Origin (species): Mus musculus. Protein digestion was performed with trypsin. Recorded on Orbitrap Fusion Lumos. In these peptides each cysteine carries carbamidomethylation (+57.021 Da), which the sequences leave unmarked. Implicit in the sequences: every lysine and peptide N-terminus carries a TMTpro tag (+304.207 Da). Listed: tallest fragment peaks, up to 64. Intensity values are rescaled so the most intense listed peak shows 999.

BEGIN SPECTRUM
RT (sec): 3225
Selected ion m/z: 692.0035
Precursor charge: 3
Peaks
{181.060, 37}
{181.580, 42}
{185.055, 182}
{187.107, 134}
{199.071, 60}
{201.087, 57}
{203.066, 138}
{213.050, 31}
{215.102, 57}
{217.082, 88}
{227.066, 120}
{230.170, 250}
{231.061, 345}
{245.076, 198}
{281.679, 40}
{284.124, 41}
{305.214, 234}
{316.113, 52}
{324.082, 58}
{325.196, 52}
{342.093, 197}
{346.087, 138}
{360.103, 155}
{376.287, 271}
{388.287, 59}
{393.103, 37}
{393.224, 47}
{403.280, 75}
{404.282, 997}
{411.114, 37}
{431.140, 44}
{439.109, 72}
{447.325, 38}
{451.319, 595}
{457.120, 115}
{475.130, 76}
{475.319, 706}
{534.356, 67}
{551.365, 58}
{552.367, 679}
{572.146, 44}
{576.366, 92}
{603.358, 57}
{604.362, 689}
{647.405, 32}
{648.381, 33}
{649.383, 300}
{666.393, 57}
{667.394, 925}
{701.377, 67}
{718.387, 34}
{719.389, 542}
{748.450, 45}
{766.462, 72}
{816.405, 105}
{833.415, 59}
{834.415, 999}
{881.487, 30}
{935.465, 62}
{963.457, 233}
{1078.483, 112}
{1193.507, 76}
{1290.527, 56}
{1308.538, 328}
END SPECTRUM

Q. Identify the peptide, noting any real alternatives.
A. VAEDDEDDDVDTK (confidence 0.99)

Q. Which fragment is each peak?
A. 187.107 int(DV-28), 199.071 int(DT-18), 201.087 int(AE), 203.066 int(DD-28), 215.102 int(DV), 217.082 int(DT), 227.066 int(ED-18), 231.061 int(DD), 245.076 int(ED), 305.214 tag ion, 316.113 int(AED), 325.196 y3-18^2, 342.093 int(EDD-18), 346.087 int(DDD), 360.103 int(EDD), 376.287 a1, 404.282 b1, 431.140 int(AEDD), 447.325 a2, 451.319 y1, 475.130 int(DDED), 475.319 b2, 534.356 y2-18, 552.367 y2, 576.366 a3, 604.362 b3, 649.383 y3-18, 667.394 y3, 701.377 b4-18, 719.389 b4, 748.450 y4-18, 766.462 y4, 816.405 b5-18, 834.415 b5, 881.487 y5, 935.465 a6, 963.457 b6, 1078.483 b7, 1193.507 b8, 1290.527 b9-18, 1308.538 b9

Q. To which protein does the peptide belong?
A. Prothymosin alpha (Ptma, P26350), residues 91 to 103; the same sequence is also encoded elsewhere (other genes: 1).

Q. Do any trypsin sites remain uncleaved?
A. Zero missed sites.